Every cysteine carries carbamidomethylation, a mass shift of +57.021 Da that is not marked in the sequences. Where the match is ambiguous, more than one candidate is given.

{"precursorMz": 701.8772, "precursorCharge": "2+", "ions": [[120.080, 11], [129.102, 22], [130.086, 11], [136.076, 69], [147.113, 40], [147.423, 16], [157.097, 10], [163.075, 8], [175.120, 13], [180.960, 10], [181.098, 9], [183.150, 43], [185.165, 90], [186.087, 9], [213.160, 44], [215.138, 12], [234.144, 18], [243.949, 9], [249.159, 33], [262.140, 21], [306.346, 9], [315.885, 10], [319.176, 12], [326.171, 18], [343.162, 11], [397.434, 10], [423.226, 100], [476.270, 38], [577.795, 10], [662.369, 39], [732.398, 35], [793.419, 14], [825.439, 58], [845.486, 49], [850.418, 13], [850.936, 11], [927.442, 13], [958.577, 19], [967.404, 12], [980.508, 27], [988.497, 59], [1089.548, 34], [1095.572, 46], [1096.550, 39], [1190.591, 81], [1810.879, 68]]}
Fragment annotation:
  147.11 y(1) +K
  234.14 y(2) +S
  476.27 y(4) +LE
  662.37 y(6) +SV
  825.44 y(7) +Y
  988.50 y(8) +Y
  1089.55 y(9) +T
  1190.59 y(10) +T
  213.16 b(2) +VL
  129.10 y(1)-H2O
  130.09 y(1)-NH3
  185.17 a(2)
  215.14 internal LT
  136.08 imm Y
Candidate peptides:
1) VLTTYYSVLESK | 99%
Monoisotopic mass: 1401.7391 Da
Precursor error: +0.5 ppm
Intensity explained: 46%
Protein match: Vacuolar protein sorting-associated protein 33B (LOC113493782, A0A7E5VH02)
Residues: 117-128
Precursor neutral mass: 1401.740 Da

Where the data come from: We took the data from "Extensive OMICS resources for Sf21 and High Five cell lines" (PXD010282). The study's record names Spodoptera frugiperda and Trichoplusia ni. Experimental condition: strain: High Five; material: cells; extract: tryptic peptides, high pH reversed-phase prefractionated; method: MaxQuant Andromeda peak list, HCD FTMS. The digest was prepared with trypsin. Fragment peaks have been charge-reduced to 1+ wherever their charge could be determined.